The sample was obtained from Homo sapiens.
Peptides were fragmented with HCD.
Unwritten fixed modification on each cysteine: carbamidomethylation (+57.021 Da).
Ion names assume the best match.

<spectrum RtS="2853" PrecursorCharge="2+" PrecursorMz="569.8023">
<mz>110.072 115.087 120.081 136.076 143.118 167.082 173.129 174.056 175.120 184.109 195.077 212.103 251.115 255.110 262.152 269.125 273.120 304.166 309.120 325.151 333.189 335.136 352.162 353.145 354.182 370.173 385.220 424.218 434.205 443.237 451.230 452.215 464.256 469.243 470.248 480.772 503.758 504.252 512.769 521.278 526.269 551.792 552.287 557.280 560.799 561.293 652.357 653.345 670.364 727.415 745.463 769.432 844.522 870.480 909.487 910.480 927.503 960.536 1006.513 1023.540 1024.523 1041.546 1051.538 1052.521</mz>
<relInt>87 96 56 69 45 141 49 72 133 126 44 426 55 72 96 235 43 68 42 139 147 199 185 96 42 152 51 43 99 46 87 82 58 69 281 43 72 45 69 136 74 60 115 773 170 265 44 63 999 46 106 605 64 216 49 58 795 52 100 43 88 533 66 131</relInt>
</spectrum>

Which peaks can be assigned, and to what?
175.120  y1
262.152  y2
333.189  y3
470.248  y4
557.280  y5
670.364  y6
769.432  y7
385.220  y7++
870.480  y8
927.503  y9
464.256  y9++
1041.546  y10
521.278  y10++
212.103  b2
269.125  b3
370.173  b4
469.243  b5
652.357  y6-H2O
909.487  y9-H2O
910.480  y9-NH3
1023.540  y10-H2O
1024.523  y10-NH3
195.077  b2-NH3
251.115  b3-H2O
352.162  b4-H2O
353.145  b4-NH3
451.230  b5-H2O
452.215  b5-NH3
184.109  a2
560.799  p-H2O++
561.293  p-NH3++
255.110  int(NGT-H2O)
273.120  int(NGT)
110.072  imm. H

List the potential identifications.
PNGTVLSHASR (0.99)